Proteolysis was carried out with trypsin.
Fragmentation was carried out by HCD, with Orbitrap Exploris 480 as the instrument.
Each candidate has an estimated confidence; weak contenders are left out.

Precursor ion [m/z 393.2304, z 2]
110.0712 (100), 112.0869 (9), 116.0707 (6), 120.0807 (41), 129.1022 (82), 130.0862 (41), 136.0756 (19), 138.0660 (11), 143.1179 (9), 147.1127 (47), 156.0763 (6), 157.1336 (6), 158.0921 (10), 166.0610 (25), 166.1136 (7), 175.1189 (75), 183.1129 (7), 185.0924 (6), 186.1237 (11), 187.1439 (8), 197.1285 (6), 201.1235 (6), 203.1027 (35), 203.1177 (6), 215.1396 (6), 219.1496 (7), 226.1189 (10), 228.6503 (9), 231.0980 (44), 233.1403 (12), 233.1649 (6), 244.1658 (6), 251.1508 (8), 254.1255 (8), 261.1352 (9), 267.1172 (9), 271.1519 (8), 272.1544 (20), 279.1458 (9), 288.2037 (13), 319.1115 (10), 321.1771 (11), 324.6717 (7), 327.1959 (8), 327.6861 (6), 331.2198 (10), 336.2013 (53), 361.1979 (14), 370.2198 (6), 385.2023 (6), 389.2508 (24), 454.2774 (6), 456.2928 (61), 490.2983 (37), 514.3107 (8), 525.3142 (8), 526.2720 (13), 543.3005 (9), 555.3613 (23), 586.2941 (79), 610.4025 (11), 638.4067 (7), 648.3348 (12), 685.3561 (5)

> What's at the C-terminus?
Arginine (R).

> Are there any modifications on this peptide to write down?
No, there is none to report.

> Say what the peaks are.
- y(1) +R, 175.1189
- y(4) +PLA, 456.2928
- y(4)++, 228.6503
- y(5) +V, 555.3613
- b(2) +TE, 231.0980
- y(1)-NH3, 158.0921
- a(2), 203.1027
- imm R-NH3, 112.0869

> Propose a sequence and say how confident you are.
* TEVPLAR 0.85